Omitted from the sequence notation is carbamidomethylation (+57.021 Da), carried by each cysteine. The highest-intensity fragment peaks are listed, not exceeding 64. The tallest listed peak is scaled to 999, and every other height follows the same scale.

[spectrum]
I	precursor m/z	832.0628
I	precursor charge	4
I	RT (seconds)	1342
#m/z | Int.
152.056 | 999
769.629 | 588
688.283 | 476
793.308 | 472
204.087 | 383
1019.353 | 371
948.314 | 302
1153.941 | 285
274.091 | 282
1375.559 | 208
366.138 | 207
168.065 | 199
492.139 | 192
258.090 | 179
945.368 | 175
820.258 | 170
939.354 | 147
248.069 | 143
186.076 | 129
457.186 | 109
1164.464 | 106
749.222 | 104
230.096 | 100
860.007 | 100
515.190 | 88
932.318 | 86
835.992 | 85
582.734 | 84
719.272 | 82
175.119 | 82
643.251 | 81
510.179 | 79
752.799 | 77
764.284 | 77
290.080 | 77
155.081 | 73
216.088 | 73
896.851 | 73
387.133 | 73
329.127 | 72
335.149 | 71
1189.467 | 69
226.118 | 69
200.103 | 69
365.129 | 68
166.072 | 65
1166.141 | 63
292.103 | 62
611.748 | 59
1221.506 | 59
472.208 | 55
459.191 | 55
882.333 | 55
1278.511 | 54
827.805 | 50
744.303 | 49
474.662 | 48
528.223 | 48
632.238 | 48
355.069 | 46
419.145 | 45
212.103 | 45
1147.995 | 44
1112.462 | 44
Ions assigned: internal PG 155.081 | y1 175.119 | internal AQ 200.103 | internal PGG 212.103 | internal PQ 226.118 | internal PC-CO 230.096 | b2 248.069 | internal PC 258.090 | internal CE 290.080 | internal PCA 329.127 | y2 335.149 | internal PCE 387.133 | internal PCAQ 457.186 | y12+++ 459.191 | y3 472.208 | b4 492.139 | internal PCEQ 515.190 | internal PCAQA 528.223 | y9++ 582.734 | y4 632.238 | internal PCEQQ 643.251 | y12++ 688.283 | y5 719.272 | b6 749.222 | y13++ 752.799 | y19+++ 769.629 | y20+++ 793.308 | b7 820.258 | prec-NH3++++ 827.805 | y21+++ 835.992 | y6 882.333 | y15++ 896.851 | y7 939.354 | y24+++ 945.368 | b8 948.314 | b9 1019.353 | y19++ 1153.941 | y9 1164.464 | y20++ 1189.467 | y11 1278.511 | y12 1375.559
Call: SCEDPCAQAPCEQQCEPGGPQGYSCHCR, 99%
Elemental formula: C128H193N43O50S6 | Calculated monoisotopic mass: 3324.2206 Da | Share of listed intensity explained: 64% | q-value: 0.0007 | Precursor neutral mass: 3324.222 Da

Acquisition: For digestion, trypsin was used. Fragmentation type: HCD.